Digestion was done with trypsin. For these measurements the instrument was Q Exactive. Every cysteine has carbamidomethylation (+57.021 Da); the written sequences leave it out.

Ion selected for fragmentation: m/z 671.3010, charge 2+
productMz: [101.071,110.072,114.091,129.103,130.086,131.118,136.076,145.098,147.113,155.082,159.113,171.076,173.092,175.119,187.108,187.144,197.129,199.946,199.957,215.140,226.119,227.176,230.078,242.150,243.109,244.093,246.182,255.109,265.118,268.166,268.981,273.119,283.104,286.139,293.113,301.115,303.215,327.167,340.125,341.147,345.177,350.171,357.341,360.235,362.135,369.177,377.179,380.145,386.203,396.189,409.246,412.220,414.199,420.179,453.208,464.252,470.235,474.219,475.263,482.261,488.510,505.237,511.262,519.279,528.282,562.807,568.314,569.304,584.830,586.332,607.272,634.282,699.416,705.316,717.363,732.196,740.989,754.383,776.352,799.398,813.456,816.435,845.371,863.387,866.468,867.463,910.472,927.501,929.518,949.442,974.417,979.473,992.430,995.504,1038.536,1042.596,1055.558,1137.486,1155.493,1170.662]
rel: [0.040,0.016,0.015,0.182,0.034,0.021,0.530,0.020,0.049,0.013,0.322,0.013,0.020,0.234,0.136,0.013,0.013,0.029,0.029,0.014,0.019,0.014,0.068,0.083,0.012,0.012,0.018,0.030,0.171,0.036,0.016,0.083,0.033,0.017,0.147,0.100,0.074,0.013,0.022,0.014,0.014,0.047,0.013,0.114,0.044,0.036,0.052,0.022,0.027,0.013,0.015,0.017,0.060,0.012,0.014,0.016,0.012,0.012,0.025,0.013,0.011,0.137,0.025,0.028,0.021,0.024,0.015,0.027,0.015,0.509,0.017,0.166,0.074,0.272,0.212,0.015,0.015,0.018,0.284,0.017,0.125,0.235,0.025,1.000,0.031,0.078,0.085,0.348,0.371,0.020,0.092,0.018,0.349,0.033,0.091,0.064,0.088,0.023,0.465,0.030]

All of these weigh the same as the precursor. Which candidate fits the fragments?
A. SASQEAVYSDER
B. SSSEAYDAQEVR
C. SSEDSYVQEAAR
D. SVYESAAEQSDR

Chosen: D (SVYESAAEQSDR).

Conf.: 0.99
Peaks accounted for: y1 175.119; y3 377.179; y4 505.237; y5 634.282; y6 705.316; y7 776.352; y8 863.387; y9 992.430; y10 1155.493; b2 187.108; b3 350.171; y2-NH3 273.119; y8-H2O 845.371; y9-H2O 974.417; y10-H2O 1137.486; a2 159.113; int YE-CO 265.118; int YE 293.113; int YES-H2O 362.135; int YES 380.145; Q immonium 101.071; Y immonium 136.076
Looks chimeric with: GDGAILVNQDGKR, charge 2, m/z 671.86; its peaks: b3 230.078; b4 301.115; y2 303.215; y3 360.235; b5 414.199; y4 475.263; y6 717.363; y7 816.435; y8 929.518; y9 1042.596; y11 1170.662